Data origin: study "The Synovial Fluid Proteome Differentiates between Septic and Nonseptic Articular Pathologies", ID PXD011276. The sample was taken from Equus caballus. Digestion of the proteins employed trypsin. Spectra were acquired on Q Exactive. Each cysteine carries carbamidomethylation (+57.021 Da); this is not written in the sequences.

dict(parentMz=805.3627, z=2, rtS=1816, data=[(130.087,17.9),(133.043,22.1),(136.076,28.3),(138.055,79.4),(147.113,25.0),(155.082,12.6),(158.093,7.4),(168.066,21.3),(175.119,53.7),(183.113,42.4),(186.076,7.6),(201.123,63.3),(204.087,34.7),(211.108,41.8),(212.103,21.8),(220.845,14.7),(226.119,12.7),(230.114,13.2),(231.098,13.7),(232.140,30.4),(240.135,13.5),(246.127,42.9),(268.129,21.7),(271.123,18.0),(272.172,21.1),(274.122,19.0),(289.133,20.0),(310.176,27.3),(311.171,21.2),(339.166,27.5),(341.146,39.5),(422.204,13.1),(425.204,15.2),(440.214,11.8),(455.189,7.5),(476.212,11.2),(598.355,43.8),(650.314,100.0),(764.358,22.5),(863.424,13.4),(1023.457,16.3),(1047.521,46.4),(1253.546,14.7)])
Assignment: EVGATECVNPQDYK, firm, 99%
Mods: only the fixed ones | Theoretical neutral mass: 1608.7090 Da | Precursor error: +1.2 ppm | Matched intensity: 50% | Bond coverage: 8 of 13 | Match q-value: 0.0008 | Order not fixed by the main ion series: E1-A4, T5-E6, P10-Q11
Explained peaks: 130.087 is y1-NH3, 133.043 is immonium C(cam), 136.076 is immonium Y, 147.113 is y1, 201.123 is a2, 211.108 is b2-H2O, 212.103 is int. GAT-H2O, 230.114 is int. GAT, 268.129 is b3-H2O, 310.176 is y2, 311.171 is int. VNP, 339.166 is b4-H2O, 341.146 is int. PQD, 425.204 is y3, 440.214 is b5-H2O, 455.189 is int. NPQD, 650.314 is y5, 764.358 is y6, 863.424 is y7, 1023.457 is y8, 1253.546 is y10